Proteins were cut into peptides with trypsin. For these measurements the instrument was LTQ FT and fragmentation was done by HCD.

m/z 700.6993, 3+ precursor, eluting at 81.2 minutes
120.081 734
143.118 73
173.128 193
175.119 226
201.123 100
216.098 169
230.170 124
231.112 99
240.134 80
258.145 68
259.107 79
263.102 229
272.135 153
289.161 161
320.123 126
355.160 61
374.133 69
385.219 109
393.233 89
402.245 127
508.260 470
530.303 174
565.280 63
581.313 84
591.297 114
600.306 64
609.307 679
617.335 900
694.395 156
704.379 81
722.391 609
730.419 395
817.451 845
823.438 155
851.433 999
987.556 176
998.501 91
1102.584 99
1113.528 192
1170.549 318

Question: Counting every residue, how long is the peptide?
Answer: 16 residues long.

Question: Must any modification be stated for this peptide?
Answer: Yes. On the peptide: a TMT 6/10/11-plex tag on the N-terminus and deamidation on N7.

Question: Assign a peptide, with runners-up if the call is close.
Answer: {"[TMT6plex]-YDTLEFN[Deamidated]GLSISQLNR": "99%"}

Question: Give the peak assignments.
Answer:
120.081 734 immonium F
143.118 73 n/a
173.128 193 int. LS-CO
175.119 226 y1
201.123 100 int. LS
216.098 169 int. SQ
230.170 124 tag ion
231.112 99 n/a
240.134 80 int. GLS-H2O
258.145 68 int. GLS
259.107 79 n/a
263.102 229 int. FN[Deamidated]
272.135 153 y2-NH3
289.161 161 y2
320.123 126 int. FN[Deamidated]G
355.160 61 n/a
374.133 69 n/a
385.219 109 y3-NH3
393.233 89 b1
402.245 127 y3
508.260 470 b2
530.303 174 y4
565.280 63 n/a
581.313 84 a3
591.297 114 b3-H2O
600.306 64 y5-NH3
609.307 679 b3
617.335 900 y5
694.395 156 a4
704.379 81 b4-H2O
722.391 609 b4
730.419 395 y6
817.451 845 y7
823.438 155 a5
851.433 999 b5
987.556 176 y9
998.501 91 b6
1102.584 99 y10
1113.528 192 b7
1170.549 318 b8

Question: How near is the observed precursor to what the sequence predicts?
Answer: Against the calculated m/z of 700.6985, the error is +1.1 ppm.

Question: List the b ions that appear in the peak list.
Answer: b1, b2, b3, b4, b5, b6, b7 and b8.